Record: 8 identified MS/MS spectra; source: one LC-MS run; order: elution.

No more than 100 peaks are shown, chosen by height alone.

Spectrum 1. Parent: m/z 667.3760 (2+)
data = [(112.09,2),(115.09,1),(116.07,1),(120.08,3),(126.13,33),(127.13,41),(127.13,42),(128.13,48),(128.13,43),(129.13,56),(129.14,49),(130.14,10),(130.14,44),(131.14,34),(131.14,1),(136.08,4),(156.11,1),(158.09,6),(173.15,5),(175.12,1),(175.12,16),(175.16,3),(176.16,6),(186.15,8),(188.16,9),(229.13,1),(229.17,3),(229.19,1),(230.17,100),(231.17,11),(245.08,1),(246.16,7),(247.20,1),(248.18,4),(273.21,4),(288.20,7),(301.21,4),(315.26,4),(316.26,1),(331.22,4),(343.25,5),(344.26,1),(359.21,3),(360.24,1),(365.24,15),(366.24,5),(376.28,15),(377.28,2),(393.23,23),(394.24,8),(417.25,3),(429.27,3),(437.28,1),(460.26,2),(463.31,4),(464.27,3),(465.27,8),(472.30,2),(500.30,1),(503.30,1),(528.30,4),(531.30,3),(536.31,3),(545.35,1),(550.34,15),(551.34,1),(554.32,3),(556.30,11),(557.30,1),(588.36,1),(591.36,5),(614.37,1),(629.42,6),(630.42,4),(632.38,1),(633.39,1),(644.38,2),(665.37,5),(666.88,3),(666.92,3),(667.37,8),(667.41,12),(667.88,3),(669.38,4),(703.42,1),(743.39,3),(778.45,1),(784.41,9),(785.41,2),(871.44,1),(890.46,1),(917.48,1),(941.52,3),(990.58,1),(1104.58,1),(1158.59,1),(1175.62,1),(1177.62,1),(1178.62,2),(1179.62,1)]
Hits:
1. (tmt)-YYIDSSK(tmt) - confident
Assignments: 230.17 cleaved tag | 129.13 tag reporter | 129.14 tag reporter | 128.13 tag reporter | 130.14 tag reporter | 128.13 tag reporter | 127.13 tag reporter | 127.13 tag reporter | 131.14 tag reporter | 126.13 tag reporter | 393.23 b(1) | 365.24 a(1) | 550.34 y(3) | 376.28 y(1) | 231.17 cleaved tag 13C | 556.30 b(2) | 130.14 tag reporter | 784.41 b(4) | 667.37 p(2+) | 394.24 b(1) 13C | 366.24 a(1) 13C | 665.37 y(4) | 528.30 a(2) | 669.38 b(3) | 136.08 imm Y | 463.31 y(2) | 941.52 y(6) | 667.88 p(2+) 13C | 377.28 y(1) 13C | 785.41 b(4) 13C | 778.45 y(5) | 557.30 b(2) 13C | 551.34 y(3) 13C | 871.44 b(5) | 131.14 tag reporter

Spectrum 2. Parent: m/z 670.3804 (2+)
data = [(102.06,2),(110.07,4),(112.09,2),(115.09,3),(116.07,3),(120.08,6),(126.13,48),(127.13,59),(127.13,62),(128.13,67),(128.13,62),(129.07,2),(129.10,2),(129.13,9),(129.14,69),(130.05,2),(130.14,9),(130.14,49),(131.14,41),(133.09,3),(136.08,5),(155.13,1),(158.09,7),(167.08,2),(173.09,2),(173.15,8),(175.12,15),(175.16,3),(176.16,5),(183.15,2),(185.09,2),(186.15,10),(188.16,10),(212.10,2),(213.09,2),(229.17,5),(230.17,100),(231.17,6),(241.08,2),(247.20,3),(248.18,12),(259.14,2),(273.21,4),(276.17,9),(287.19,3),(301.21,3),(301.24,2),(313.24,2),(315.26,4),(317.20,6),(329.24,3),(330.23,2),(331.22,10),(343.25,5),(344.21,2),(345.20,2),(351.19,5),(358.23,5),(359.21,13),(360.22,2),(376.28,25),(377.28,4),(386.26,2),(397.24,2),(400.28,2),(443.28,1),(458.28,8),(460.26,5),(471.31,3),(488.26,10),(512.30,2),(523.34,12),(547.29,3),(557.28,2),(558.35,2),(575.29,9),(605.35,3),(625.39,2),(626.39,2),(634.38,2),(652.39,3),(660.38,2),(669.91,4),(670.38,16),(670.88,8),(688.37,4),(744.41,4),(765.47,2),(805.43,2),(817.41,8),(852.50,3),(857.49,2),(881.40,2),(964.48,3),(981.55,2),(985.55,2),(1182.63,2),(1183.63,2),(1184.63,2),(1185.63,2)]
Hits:
1. (tmt)-EESLEFK(tmt) - confident
Assignments: 230.17 cleaved tag | 129.14 tag reporter | 128.13 tag reporter | 128.13 tag reporter | 127.13 tag reporter | 127.13 tag reporter | 130.14 tag reporter | 126.13 tag reporter | 131.14 tag reporter | 376.28 y(1) | 670.38 p(2+) | 359.21 b(1) | 523.34 y(2) | 331.22 a(1) | 488.26 b(2) | 575.29 b(3) | 130.14 tag reporter | 129.13 tag reporter | 817.41 b(5) | 670.88 p(2+) 13C | 231.17 cleaved tag 13C | 120.08 imm F | 460.26 a(2) | 688.37 b(4) | 377.28 y(1) 13C | 547.29 a(3) | 652.39 y(3) | 852.50 y(5) | 964.48 b(6) | 660.38 a(4) | 557.28 b(3)-18 | 102.06 imm E | 981.55 y(6) | 765.47 y(4) | 360.22 b(1) 13C | 634.38 y(3)-18

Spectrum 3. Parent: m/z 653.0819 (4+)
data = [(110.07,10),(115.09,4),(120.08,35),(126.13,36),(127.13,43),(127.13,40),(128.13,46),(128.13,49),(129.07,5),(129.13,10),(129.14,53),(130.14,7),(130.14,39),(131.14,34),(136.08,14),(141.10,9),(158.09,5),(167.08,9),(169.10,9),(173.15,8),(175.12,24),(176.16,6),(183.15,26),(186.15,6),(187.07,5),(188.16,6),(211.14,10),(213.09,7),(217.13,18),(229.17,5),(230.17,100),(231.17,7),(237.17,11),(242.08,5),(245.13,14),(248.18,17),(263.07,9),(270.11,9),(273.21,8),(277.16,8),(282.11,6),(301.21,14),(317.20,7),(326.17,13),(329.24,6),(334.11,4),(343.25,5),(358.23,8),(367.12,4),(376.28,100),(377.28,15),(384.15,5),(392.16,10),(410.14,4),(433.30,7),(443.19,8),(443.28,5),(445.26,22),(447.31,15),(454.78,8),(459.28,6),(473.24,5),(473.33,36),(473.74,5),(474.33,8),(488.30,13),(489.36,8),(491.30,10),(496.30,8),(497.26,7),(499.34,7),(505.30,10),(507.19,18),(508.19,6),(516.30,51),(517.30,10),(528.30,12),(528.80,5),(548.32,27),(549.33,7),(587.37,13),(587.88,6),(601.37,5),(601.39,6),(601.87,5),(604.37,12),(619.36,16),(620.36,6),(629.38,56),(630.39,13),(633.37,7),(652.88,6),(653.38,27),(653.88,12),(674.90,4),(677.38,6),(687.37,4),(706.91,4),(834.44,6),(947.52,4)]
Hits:
1. (tmt)-SQALPFM(ox)DAPAPLDGSM(ox)AGDK(tmt) - fairly confident
Assignments: 230.17 cleaved tag | 376.28 y(1) | 629.38 b(4) | 129.14 tag reporter | 516.30 b(3) | 128.13 tag reporter | 128.13 tag reporter | 127.13 tag reporter | 127.13 tag reporter | 130.14 tag reporter | 126.13 tag reporter | 120.08 imm F | 131.14 tag reporter | 548.32 y(3) | 445.26 b(2) | 507.19 internal-PFM(ox)D | 619.36 y(4) | 377.28 y(1) 13C | 326.17 internal-PLD | 630.39 b(4) 13C | 488.30 a(3) | 129.13 tag reporter | 392.16 internal-PFM(ox) | 517.30 b(3) 13C | 491.30 y(2) | 317.20 b(1) | 130.14 tag reporter | 231.17 cleaved tag 13C | 549.33 y(3) 13C | 508.19 internal-PFM(ox)D 13C | 601.39 a(4) | 620.36 y(4) 13C | 410.14 internal-FM(ox)D | 334.11 internal-M(ox)DA

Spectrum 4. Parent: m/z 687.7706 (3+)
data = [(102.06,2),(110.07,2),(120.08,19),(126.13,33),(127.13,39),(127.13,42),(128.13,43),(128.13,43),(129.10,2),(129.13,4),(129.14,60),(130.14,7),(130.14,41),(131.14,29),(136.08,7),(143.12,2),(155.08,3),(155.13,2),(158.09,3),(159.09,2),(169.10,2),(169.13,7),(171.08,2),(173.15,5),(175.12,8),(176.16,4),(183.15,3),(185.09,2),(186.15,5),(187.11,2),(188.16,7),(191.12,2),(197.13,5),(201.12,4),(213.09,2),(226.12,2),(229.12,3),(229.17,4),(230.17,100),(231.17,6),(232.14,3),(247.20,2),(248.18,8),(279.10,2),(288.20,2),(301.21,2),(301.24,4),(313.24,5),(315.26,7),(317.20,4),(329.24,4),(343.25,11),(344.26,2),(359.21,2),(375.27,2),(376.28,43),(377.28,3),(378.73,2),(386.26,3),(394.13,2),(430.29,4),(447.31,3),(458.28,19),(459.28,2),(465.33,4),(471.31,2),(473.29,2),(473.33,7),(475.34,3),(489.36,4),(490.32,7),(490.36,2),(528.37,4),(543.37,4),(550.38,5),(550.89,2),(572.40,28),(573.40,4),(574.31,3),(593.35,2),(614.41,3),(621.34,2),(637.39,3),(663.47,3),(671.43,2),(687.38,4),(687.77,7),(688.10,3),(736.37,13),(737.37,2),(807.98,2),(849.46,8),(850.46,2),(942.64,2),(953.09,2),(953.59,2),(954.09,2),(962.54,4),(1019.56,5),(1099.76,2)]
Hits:
1. (tmt)-LDYDLIGLK(tmt)PVK(tmt) - confident
Assignments: 230.17 cleaved tag | 129.14 tag reporter | 376.28 y(1) | 128.13 tag reporter | 128.13 tag reporter | 127.13 tag reporter | 130.14 tag reporter | 127.13 tag reporter | 126.13 tag reporter | 131.14 tag reporter | 572.40 y(3) | 458.28 b(2) | 736.37 b(4) | 343.25 b(1) | 849.46 b(5) | 130.14 tag reporter | 136.08 imm Y | 687.77 p(3+) | 315.26 a(1) | 231.17 cleaved tag 13C | 550.38 y(6)(2+) | 1019.56 b(7) | 129.13 tag reporter | 465.33 y(4)(2+) | 430.29 a(2) | 962.54 b(6) | 573.40 y(3) 13C | 528.37 internal-GLK(tmt) | 475.34 y(2) | 663.47 y(8)(2+) | 377.28 y(1) 13C | 688.10 p(3+) 13C | 394.13 internal-DYD | 459.28 b(2) 13C | 850.46 b(5) 13C | 621.34 b(3) | 737.37 b(4) 13C | 550.89 y(6)(2+) 13C | 344.26 b(1) 13C | 1099.76 y(6) | 593.35 a(3)

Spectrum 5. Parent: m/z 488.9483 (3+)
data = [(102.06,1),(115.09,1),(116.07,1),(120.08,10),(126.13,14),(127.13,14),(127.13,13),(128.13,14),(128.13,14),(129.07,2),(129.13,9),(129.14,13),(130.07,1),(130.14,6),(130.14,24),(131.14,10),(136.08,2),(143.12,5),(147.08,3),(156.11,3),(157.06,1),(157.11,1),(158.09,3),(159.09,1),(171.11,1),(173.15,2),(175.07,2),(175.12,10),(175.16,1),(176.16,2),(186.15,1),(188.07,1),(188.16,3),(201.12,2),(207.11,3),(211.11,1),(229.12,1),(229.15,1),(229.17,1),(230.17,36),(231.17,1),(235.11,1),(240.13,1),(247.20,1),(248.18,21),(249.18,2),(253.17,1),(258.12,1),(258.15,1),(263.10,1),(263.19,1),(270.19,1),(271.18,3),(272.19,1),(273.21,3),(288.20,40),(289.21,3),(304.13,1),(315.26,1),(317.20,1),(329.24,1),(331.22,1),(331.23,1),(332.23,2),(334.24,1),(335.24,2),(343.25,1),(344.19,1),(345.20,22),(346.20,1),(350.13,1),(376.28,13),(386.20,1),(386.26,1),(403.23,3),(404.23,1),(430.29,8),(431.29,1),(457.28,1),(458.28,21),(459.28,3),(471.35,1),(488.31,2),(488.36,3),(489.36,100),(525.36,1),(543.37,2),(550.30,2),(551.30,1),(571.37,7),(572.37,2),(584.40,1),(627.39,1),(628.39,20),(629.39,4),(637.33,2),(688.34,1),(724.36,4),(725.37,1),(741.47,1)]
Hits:
1. (tmt)-DLIGISSFDLR - confident
Assignments: 288.20 y(2) | 230.17 cleaved tag | 130.14 tag reporter | 345.20 b(1) | 458.28 b(2) | 628.39 b(4) | 127.13 tag reporter | 126.13 tag reporter | 128.13 tag reporter | 128.13 tag reporter | 127.13 tag reporter | 129.14 tag reporter | 175.12 y(1) | 120.08 imm F | 131.14 tag reporter | 129.13 tag reporter | 430.29 a(2) | 571.37 b(3) | 130.14 tag reporter | 143.12 internal-IG-28 | 629.39 b(4) 13C | 724.36 y(6) | 207.11 internal-SF-28 | 403.23 y(3) | 289.21 y(2) 13C | 271.18 y(2)-17 | 459.28 b(2) 13C | 158.09 y(1)-17 | 147.08 internal-SS-28 | 201.12 internal-IS | 550.30 y(4) | 543.37 a(3) | 637.33 y(5) | 175.07 internal-SS | 572.37 b(3) 13C | 231.17 cleaved tag 13C | 346.20 b(1) 13C | 725.37 y(6) 13C | 258.15 internal-GIS | 171.11 internal-IG | 229.12 internal-DL | 386.20 y(3)-17 | 431.29 a(2) 13C | 263.10 internal-FD | 741.47 b(5) | 157.11 y(1)-18 | 240.13 internal-GIS-18 | 551.30 y(4) 13C | 404.23 y(3) 13C | 270.19 y(2)-18 | 157.06 internal-SS-18 | 350.13 internal-SFD | 317.20 a(1) | 235.11 internal-SF

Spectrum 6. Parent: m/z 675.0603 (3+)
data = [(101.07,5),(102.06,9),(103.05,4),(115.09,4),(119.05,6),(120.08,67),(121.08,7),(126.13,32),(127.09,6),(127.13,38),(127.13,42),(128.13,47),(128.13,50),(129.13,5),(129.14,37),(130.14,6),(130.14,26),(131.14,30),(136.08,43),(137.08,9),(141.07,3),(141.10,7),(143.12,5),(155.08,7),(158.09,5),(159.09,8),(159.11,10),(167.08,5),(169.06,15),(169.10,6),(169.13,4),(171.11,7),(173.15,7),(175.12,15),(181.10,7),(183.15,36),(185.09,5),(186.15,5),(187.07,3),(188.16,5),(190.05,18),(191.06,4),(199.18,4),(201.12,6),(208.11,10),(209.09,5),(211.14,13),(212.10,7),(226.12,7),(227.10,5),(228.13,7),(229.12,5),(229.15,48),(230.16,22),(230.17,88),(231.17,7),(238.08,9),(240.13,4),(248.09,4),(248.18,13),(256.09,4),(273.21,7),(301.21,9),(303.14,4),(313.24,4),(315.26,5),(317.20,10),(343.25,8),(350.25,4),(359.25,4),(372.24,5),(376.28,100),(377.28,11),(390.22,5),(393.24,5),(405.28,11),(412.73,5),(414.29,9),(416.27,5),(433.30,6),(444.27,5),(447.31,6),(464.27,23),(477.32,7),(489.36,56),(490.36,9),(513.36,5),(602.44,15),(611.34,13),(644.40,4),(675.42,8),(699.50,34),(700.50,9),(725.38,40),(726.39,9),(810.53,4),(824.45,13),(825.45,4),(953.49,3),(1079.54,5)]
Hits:
1. (tmt)-SFFNVEGSVQPIIK(tmt) - confident
Assignments: 376.28 y(1) | 230.17 cleaved tag | 120.08 imm F | 489.36 y(2) | 128.13 tag reporter | 128.13 tag reporter | 127.13 tag reporter | 725.38 b(4) | 127.13 tag reporter | 129.14 tag reporter | 699.50 y(4) | 126.13 tag reporter | 131.14 tag reporter | 130.14 tag reporter | 464.27 b(2) | 602.44 y(3) | 611.34 b(3) | 824.45 b(5) | 377.28 y(1) 13C | 317.20 b(1) | 700.50 y(4) 13C | 726.39 b(4) 13C | 490.36 y(2) 13C | 102.06 imm E | 231.17 cleaved tag 13C | 121.08 imm F 13C | 130.14 tag reporter | 129.13 tag reporter | 101.07 imm Q | 1079.54 b(8)-18 | 810.53 y(5)-17 | 825.45 b(5) 13C | 359.25 y(1)-17 | 350.25 y(4)(2+) | 953.49 b(6)

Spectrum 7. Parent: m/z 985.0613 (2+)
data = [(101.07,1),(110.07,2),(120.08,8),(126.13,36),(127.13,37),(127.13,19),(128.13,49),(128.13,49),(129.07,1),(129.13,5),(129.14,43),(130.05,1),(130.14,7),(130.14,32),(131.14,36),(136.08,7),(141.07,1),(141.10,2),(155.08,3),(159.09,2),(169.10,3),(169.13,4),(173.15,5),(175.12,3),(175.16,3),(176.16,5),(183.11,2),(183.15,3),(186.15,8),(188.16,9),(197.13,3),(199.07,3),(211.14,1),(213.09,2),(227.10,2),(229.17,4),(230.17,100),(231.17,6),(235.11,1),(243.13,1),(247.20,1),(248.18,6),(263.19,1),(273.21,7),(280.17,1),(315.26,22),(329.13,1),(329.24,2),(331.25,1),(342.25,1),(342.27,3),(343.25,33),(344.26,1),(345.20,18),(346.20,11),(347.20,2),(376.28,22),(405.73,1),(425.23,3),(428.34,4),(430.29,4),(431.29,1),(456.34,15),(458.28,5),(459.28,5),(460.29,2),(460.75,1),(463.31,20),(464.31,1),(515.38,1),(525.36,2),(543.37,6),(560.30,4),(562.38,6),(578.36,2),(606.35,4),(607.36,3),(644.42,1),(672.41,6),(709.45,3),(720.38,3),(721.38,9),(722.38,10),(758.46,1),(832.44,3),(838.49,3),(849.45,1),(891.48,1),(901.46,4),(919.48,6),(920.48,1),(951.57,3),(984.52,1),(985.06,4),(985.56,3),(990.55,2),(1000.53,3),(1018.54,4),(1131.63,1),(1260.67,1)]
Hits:
1. (tmt)-LLSEC(cam)SVIEFVSK(tmt) - confident
Assignments: 230.17 cleaved tag | 128.13 tag reporter | 128.13 tag reporter | 129.14 tag reporter | 127.13 tag reporter | 126.13 tag reporter | 131.14 tag reporter | 343.25 b(1) | 130.14 tag reporter | 376.28 y(1) | 315.26 a(1) | 463.31 y(2) | 127.13 tag reporter | 456.34 b(2) | 120.08 imm F | 130.14 tag reporter | 672.41 b(4) | 543.37 b(3) | 562.38 y(3) | 919.48 b(6) | 231.17 cleaved tag 13C | 129.13 tag reporter | 901.46 b(6)-18 | 1018.54 b(7) | 428.34 a(2) | 985.06 p(2+) | 709.45 y(4) | 951.57 y(6) | 1000.53 b(7)-18 | 832.44 b(5) | 985.56 p(2+) 13C | 838.49 y(5) | 525.36 b(3)-18 | 990.55 a(7) | 1131.63 b(8) | 891.48 a(6) | 1260.67 b(9) | 920.48 b(6) 13C | 464.31 y(2) 13C | 344.26 b(1) 13C | 644.42 a(4) | 515.38 a(3)

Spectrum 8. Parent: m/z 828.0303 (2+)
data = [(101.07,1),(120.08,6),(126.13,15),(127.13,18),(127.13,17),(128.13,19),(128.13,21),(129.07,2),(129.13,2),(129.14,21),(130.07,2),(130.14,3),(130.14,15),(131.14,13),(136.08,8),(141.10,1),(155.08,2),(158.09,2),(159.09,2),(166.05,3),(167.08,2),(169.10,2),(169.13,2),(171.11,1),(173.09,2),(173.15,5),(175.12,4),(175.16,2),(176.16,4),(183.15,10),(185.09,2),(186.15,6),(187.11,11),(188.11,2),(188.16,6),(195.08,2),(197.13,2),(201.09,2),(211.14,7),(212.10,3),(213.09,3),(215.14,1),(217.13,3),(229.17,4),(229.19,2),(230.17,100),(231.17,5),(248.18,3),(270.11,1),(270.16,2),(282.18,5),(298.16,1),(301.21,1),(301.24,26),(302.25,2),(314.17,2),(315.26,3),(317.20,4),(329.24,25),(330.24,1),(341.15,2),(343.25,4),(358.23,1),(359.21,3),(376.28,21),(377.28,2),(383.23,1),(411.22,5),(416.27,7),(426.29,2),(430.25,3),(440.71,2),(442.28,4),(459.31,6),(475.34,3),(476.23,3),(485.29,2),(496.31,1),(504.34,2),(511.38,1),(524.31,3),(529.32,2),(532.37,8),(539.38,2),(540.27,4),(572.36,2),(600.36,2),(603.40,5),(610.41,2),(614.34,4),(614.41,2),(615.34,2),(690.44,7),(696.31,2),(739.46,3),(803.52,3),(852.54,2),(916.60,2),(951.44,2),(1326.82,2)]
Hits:
1. (tmt)-VPLAELLSAGVK(tmt) - confident
Assignments: 230.17 cleaved tag | 301.24 a(1) | 329.24 b(1) | 129.14 tag reporter | 376.28 y(1) | 128.13 tag reporter | 128.13 tag reporter | 127.13 tag reporter | 127.13 tag reporter | 126.13 tag reporter | 130.14 tag reporter | 131.14 tag reporter | 532.37 y(3) | 690.44 y(5) | 411.22 internal-PLAE | 603.40 y(4) | 282.18 internal-PLA | 231.17 cleaved tag 13C | 475.34 y(2) | 803.52 y(6) | 524.31 internal-PLAEL | 130.14 tag reporter | 739.46 b(5) | 377.28 y(1) 13C | 302.25 a(1) 13C | 1326.82 y(11) | 916.60 y(7) | 314.17 internal-LAE | 852.54 b(6) | 129.13 tag reporter | 610.41 b(4) | 539.38 b(3) | 426.29 b(2) | 330.24 b(1) 13C | 511.38 a(3)

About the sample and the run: The origin of the sample is Emiliania huxleyi. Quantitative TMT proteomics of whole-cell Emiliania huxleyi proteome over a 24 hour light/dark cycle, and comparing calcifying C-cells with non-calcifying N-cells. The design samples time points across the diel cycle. Digestion was done with trypsin. Instrument used: Q Exactive HF. Fragmentation used: HCD.